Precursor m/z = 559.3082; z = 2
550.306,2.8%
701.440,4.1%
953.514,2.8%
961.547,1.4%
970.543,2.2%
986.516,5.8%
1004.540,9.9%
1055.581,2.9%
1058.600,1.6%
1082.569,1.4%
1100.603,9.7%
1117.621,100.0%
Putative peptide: FPGDERRKL, 90%
Chemical formula: C49H80N16O14
Mass error: -1.9 ppm
Share of listed intensity explained: 12%
Backbone bonds with an ion: 3 of 8
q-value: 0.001
Protein: DNA repair protein XRCC1 (XRCC1, P18887)
Position in protein: 554-562
Protein's organism: Homo sapiens
Measured neutral mass: 1116.602 Da
Annotation:
550.306,2.8% precursor-H2O++
701.440,4.1% y5
953.514,2.8% y8-NH3
961.547,1.4% n/a
970.543,2.2% y8
986.516,5.8% b8
1004.540,9.9% n/a
1055.581,2.9% n/a
1058.600,1.6% n/a
1082.569,1.4% n/a
1100.603,9.7% n/a
1117.621,100.0% n/a

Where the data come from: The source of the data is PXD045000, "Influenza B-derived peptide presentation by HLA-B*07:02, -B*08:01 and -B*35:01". The sample material stems from Homo sapiens. Sample details: strain: C1R.B*07:02; material: B-lymphoblastoid cells; genotype: transfected with HLA-B*07:02; treatment: uninfected; extract: HLA class I peptides immunopurified with W6/32 antibody; fraction: pool 1. The samples were not digested with a protease. The mass spectrometer was Q Exactive.